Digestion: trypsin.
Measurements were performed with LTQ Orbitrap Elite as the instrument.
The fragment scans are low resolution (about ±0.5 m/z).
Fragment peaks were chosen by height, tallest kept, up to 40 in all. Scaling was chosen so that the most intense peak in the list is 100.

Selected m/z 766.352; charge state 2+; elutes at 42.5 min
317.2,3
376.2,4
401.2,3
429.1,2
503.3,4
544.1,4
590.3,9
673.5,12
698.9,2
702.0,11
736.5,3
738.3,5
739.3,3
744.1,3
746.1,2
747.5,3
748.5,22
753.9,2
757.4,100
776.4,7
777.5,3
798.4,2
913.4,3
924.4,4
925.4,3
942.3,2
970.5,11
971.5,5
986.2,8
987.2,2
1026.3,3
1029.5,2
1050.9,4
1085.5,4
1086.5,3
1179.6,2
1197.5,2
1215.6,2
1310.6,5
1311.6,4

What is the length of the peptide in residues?
The peptide has 13 residues.

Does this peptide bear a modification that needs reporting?
No, none to report.

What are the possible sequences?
{"EGPYDGHWSWLGK": "99%"}

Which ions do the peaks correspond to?
757.4 → p-18(2+)
673.5 → y11(2+)
702.0 → y12(2+)
970.5 → y8
590.3 → y5
776.4 → y6
971.5 → y8+i
738.3 → b7-18
1310.6 → b11-18
544.1 → b5-18
924.4 → b8-18
1311.6 → b11-18+i
1085.5 → y9
503.3 → y4
913.4 → y7
1086.5 → y9+i
777.5 → y6+i
925.4 → b8-18+i
739.3 → b7-18+i
317.2 → y3
1197.5 → b10-18
429.1 → b4-18
1029.5 → b9
942.3 → b8

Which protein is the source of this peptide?
Complex 1 LYR protein domain-containing protein (Tb10.61.1790, Q388C0), residues 303 to 315.

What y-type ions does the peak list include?
y3, y4, y5, y6, y7, y8, y9, y11 and y12.